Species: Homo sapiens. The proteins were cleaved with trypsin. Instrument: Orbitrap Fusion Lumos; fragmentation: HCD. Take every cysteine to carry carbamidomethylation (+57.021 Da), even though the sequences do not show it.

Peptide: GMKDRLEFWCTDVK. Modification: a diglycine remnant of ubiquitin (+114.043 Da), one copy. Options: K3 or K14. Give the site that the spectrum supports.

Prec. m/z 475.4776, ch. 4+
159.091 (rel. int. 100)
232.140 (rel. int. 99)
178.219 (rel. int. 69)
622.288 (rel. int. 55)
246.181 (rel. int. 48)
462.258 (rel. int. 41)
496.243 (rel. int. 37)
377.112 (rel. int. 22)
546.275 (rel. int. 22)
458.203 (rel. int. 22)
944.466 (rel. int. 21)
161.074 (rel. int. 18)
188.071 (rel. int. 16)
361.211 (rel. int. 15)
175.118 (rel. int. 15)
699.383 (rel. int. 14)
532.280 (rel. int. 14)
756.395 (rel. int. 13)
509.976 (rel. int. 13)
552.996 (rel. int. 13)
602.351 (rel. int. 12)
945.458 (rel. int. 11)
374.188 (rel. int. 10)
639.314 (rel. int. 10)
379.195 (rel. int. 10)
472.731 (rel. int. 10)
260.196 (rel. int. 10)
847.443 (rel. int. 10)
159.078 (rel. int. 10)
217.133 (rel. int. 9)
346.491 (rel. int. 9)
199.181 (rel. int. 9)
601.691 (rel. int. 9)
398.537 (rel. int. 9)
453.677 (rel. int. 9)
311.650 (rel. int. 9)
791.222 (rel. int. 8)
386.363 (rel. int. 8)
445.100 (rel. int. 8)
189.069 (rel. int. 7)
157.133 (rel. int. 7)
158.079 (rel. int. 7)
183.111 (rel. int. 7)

site: K3 | peptide: GMK[+114.0429]DRLEFWCTDVK. On the basis of y2 at 246.181, y4 at 462.258 and y5 at 622.288, the site that fits is K3, not K14.

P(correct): 99%
Ions assigned: 246.181 = y2, 361.211 = y3, 462.258 = y4, 622.288 = y5, 311.650 = y5++, 189.069 = b2, 944.466 = b7, 472.731 = b7++, 546.275 = b8++, 639.314 = b9++, 161.074 = a2, 374.188 = internal-MK[+114.0429], 377.112 = internal-CTD, 159.091 = imm W